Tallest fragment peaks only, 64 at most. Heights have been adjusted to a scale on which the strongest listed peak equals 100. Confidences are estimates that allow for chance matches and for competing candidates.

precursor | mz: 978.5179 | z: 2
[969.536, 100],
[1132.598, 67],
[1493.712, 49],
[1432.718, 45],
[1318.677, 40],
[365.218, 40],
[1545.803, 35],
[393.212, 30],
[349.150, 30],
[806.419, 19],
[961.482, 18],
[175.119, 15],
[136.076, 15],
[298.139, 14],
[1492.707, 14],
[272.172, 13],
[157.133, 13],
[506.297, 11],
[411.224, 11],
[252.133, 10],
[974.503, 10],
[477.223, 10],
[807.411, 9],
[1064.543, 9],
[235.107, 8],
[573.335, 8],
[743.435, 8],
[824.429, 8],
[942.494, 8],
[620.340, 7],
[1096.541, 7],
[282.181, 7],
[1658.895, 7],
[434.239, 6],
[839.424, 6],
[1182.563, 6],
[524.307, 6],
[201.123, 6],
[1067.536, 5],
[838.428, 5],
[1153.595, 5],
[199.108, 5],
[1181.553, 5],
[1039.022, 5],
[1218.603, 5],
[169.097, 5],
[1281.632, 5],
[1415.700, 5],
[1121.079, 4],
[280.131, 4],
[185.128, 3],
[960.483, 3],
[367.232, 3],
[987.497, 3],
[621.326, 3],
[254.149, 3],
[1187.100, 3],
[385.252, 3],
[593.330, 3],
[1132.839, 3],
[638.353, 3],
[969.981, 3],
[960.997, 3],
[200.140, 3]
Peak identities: y1 (175.119); y2 (272.172); y3 (385.252); y5 (573.335); y7 (743.435); y9 (969.536); y10 (1132.598); y11 (1318.677); y12 (1432.718); y13 (1545.803); y14 (1658.895); b3 (298.139); b4 (411.224); b5 (524.307); b6 (638.353); b7 (824.429); b8 (987.497); y12-NH3 (1415.700); b3-H2O (280.131); b4-H2O (393.212); b5-H2O (506.297); b6-H2O (620.340); b6-NH3 (621.326); b7-H2O (806.419); a2 (199.108); AI-CO internal (157.133); PA internal (169.097); AI internal (185.128); PAI internal (282.181); Imm-Y (136.076)
Putative peptide: EPAILNWYPEAVSTIPR
Reliability: almost certain
Elemental formula: C91H138N22O26
Precursor mass error: +3.1 ppm
Backbone bonds with an ion: 11 of 16
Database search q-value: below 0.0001
Source protein: Uncharacterized protein (Pden_0111, A1AY84)
Residues: 129-145
Protein's organism: Paracoccus denitrificans
Stretches of unproven order: E1-A3, P9-E10, A11-V12, S13-T14
Probable co-eluting peptide: YANLPDVDEVFTIGMNR, charge 2, m/z 977.47; its peaks: b2 (235.107); b3 (349.150); y4 (477.223); y7 (838.428); y10 (1181.553); y13 (1492.707)

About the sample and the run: Organism of origin: Paracoccus denitrificans SD1. The sample: material: cells. Proteolysis was carried out with trypsin. Instrument used: Orbitrap Exploris 480. Fragmentation used: HCD.